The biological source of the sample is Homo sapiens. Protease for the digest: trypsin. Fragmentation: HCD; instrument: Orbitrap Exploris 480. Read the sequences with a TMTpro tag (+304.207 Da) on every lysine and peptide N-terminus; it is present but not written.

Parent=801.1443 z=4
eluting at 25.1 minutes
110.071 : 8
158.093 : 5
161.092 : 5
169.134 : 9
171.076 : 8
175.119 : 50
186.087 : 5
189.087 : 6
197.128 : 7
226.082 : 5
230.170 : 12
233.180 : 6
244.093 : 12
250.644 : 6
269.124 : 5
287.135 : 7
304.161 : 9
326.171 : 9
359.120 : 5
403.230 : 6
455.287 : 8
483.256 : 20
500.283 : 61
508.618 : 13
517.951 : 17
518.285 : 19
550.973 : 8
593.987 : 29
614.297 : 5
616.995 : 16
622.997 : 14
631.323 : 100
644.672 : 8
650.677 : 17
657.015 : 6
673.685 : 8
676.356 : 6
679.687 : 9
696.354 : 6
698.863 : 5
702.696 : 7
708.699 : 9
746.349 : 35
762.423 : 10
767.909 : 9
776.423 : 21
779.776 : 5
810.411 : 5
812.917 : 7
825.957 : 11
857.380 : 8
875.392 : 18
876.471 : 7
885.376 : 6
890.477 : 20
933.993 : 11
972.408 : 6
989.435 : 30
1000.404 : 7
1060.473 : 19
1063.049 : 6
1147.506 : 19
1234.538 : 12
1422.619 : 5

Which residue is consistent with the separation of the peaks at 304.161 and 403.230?
That is a gap of 99.069, so it matches valine (V) (residue mass 99.068).

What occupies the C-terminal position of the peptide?
Arginine (R)

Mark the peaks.
y1 at 175.119; y2 at 304.161; y3 at 403.230; y4 at 500.283; y4(2+) at 250.644; y5 at 631.323; y6 at 746.349; y7 at 875.392; y8 at 989.435; y9 at 1060.473; y10 at 1147.506; y11 at 1234.538; y13 at 1422.619; b3(2+) at 455.287; b8(2+) at 776.423; b8(3+) at 517.951; b9(2+) at 825.957; b9(3+) at 550.973; b10(2+) at 890.477; b10(3+) at 593.987; b11(2+) at 933.993; b11(3+) at 622.997; y1-17 at 158.093; y2-17 at 287.135; y4-17 at 483.256; y5-17 at 614.297; y7-18 at 857.380; y8-17 at 972.408; b8-17(2+) at 767.909; internal ST-28 at 161.092; internal PV-28 at 169.134; internal ST-18 at 171.076; internal AN at 186.087; internal ST at 189.087; internal PV at 197.128; internal NE-18 at 226.082; internal NE at 244.093; internal PVE at 326.171; internal NED at 359.120; b8(3+) isotope at 518.285

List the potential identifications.
GKDRNENEVESTSSANEDMPVER - 99%

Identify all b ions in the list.
b3, b8, b9, b10 and b11.

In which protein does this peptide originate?
Retinoic acid receptor RXR-alpha (RXRA, P19793), residues 212 to 234.

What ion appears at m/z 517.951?
The peak at m/z 517.951 is b8(3+): the first 8 residues (GKDRNENE), charge 3+.

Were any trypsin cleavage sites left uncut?
2, after K2 and R4.